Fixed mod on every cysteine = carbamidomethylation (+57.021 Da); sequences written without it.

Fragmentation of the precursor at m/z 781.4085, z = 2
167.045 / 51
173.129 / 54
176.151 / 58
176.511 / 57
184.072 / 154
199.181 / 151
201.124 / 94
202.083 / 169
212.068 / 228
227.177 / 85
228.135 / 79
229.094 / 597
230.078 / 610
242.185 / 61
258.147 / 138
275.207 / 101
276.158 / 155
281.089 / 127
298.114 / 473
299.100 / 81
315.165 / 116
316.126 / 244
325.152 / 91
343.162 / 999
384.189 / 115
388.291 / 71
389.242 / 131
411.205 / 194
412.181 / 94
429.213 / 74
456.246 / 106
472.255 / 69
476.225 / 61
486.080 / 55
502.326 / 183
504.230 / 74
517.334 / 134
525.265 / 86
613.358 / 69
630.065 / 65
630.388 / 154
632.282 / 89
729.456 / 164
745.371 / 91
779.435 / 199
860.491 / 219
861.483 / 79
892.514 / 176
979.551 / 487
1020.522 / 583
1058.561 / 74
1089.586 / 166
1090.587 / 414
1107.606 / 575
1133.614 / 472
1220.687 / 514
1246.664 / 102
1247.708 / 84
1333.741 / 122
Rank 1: NNSLLCMVQLIEK
How sure: almost certain, 99%
Theoretical neutral mass: 1560.8004 Da | Precursor mass error: +1.3 ppm | Bonds covered: 10 of 12 | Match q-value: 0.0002 | Precursor neutral mass: 1560.802 Da
Interpreted peaks: 212.068 b2-NH3, 229.094 b2, 258.147 y2-H2O, 276.158 y2, 298.114 b3-H2O, 299.100 b3-NH3, 316.126 b3, 389.242 y3, 411.205 b4-H2O, 412.181 b4-NH3, 429.213 b4, 502.326 y4, 525.265 b5-NH3, 613.358 y5-NH3, 630.388 y5, 729.456 y6, 860.491 y7, 1020.522 y8, 1133.614 y9, 1333.741 y11
Likely co-fragmented peptide: NDLLQSLFDEIKK (2+, m/z 781.93): 230.078 b2, 275.207 y2, 343.162 b3, 456.246 b4, 779.435 y6, 892.514 y7, 979.551 y8, 1107.606 y9

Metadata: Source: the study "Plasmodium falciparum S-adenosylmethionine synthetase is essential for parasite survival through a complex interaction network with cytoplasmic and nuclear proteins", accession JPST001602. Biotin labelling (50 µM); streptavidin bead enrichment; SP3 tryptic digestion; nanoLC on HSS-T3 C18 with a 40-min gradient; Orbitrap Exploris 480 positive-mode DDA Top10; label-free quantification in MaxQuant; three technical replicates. Recorded for this sample: organism: Plasmodium falciparum; strain: NF54; extract: streptavidin pull-down of biotinylated proteins; method: nanoLC-MS/MS Orbitrap Exploris 480 DDA positive mode. Digest: trypsin. Precursor fragmentation: HCD.